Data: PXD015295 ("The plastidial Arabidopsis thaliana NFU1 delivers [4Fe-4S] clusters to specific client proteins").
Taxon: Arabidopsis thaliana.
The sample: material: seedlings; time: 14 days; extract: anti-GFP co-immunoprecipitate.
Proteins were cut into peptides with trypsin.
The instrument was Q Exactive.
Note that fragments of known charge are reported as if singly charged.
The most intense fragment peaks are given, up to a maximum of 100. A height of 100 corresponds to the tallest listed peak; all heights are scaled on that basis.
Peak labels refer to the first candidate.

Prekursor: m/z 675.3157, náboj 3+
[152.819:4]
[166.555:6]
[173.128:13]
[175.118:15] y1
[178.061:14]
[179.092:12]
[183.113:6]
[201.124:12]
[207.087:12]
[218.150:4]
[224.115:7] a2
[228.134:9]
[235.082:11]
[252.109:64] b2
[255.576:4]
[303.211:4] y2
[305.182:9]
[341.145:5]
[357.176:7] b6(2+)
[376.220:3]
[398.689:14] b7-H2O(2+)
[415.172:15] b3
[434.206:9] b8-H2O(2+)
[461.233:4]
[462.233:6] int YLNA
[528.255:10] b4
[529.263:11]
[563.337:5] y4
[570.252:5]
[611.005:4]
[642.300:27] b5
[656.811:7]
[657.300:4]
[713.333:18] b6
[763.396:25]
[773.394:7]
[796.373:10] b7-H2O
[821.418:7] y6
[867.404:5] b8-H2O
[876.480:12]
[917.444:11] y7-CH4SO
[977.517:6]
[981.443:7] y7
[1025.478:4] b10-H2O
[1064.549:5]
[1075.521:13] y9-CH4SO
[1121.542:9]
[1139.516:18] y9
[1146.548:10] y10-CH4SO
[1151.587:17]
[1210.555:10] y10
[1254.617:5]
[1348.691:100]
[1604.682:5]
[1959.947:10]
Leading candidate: (cam)-GHYLNATAGTC(cam)EEM(ox)IKR, very weak, 25% or (cam)-GHYLNATAGTC(cam)EEM(ox)LKR, very weak, 25% or GH(cam)YLNATAGTC(cam)EEM(ox)IKR, very weak, 20% or none of these, very weak, 30%
Measured neutral mass: 2022.925 Da